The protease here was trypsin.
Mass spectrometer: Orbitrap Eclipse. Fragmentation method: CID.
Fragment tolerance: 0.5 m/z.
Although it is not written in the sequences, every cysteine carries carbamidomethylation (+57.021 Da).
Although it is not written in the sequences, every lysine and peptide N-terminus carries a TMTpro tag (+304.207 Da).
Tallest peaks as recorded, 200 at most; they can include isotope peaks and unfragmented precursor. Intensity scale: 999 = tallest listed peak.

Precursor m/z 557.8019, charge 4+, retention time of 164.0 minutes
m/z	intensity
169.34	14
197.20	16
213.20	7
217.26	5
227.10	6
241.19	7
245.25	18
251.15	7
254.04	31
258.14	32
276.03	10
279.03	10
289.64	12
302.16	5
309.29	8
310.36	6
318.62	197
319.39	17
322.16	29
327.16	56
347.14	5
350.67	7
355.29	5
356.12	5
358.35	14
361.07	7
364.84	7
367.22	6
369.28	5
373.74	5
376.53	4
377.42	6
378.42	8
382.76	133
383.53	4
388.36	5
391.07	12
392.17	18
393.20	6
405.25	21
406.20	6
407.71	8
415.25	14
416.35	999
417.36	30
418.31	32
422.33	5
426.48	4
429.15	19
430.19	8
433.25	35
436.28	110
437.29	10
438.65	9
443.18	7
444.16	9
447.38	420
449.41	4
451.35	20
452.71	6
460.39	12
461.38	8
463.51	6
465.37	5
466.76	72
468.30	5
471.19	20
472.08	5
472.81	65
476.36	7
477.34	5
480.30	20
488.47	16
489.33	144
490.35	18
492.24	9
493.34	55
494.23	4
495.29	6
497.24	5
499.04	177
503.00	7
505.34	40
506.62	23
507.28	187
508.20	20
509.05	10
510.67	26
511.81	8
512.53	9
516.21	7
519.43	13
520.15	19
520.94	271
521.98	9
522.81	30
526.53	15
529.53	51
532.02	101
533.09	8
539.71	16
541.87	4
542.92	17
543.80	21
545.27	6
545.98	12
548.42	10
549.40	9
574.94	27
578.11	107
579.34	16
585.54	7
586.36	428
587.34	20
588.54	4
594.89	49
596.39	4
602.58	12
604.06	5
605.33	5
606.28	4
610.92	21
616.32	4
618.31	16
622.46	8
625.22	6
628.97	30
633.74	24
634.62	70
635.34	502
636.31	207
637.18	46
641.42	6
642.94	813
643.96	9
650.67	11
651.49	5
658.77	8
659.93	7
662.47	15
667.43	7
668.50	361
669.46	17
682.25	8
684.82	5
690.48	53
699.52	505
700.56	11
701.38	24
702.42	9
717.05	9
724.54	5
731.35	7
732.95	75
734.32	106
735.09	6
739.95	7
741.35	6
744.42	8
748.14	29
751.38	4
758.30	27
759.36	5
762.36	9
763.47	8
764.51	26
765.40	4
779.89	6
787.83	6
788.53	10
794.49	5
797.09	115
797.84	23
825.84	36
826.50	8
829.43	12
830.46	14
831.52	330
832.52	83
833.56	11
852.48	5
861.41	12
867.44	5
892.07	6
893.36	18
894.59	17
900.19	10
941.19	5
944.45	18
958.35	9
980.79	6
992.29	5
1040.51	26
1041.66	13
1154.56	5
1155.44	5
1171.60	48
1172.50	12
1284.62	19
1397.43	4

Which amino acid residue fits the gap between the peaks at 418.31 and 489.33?
A difference of 71.02 is observed; it matches alanine (A), residue mass 71.04.

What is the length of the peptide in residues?
Number of residues: 17.

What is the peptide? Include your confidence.
LAM[Oxidation]QEFMILPVGAANFR
Confidence in the match: 0.99

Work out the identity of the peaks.
y8(2+) 416.35 | b8(2+) 642.94 | b9(2+) 699.52 | y6 635.34 | b7(2+) or y11-NH3(2+) 586.36 | b5(2+) 447.38 | y12(2+) 668.50 | y8 831.52 | b6(2+) or y10-NH3(2+) 520.94 | y6(2+) or b3(2+) 318.62 | y4 507.28 | b2 489.33 | b4(2+) 382.76 | y14(2+) 797.09 | y3 436.28 | y5 578.11 | y7 734.32 | y8+i 832.52 | y13(2+) 732.95 | y9(2+) 472.81 | b9-H2O(2+) 690.48 | y10(2+) 529.53 | y11(2+) 594.89 | b7 1171.60 | b1 418.31 | y4(2+) 254.04 | b10(2+) 748.14 | y2 322.16 | b4 764.51 | b6 1040.51 | y4+i 508.20 | b2+i 490.35 | b6+i 1041.66 | b7+i 1172.50 | y3+i 437.29 | b4+i 765.40

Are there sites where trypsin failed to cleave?
The peptide contains none.

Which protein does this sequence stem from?
Alpha-enolase (ENO1, P06733), residues 163 to 179.

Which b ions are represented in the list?
b1, b2, b4, b5, b6, b7, b8, b9 and b10.